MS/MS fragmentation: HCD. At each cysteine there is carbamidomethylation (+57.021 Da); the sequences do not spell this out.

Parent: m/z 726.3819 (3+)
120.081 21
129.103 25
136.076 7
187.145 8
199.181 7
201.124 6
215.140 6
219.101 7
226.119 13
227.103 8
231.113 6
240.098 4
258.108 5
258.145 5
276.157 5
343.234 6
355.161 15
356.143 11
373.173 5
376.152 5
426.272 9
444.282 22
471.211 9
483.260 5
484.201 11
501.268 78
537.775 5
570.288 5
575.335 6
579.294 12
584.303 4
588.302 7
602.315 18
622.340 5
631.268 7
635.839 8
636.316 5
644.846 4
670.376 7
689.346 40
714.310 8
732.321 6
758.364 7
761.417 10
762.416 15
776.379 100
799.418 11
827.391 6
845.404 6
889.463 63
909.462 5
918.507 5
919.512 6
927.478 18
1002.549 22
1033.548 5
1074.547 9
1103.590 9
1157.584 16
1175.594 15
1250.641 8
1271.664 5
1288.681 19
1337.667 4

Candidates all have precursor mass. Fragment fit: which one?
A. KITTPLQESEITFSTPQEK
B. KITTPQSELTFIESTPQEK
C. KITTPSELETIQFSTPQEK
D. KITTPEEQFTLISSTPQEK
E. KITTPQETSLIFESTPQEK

D, sequence KITTPEEQFTLISSTPQEK.

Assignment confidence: 99%
Peak annotations:
276.157	y2
501.268	y4
602.315	y5
689.346	y6
776.379	y7
889.463	y8
1002.549	y9
1103.590	y10
343.234	b3
444.282	b4
670.376	b6
799.418	b7
927.478	b8
1074.547	b9
537.775	b9++
1175.594	b10
588.302	b10++
1288.681	b11
644.846	b11++
129.103	y1-H2O
258.145	y2-H2O
483.260	y4-H2O
584.303	y5-H2O
758.364	y7-H2O
426.272	b4-H2O
909.462	b8-H2O
1157.584	b10-H2O
579.294	b10-H2O++
1271.664	b11-NH3
635.839	b11-H2O++
187.145	internal IT-CO
201.124	internal IS
215.140	internal IT
226.119	internal PQ
227.103	internal PE
240.098	internal EQ-H2O
258.108	internal EQ
355.161	internal PQE
356.143	internal PEE
373.173	internal SSTP
484.201	internal PEEQ
631.268	internal PEEQF
732.321	internal PEEQFT
120.081	imm F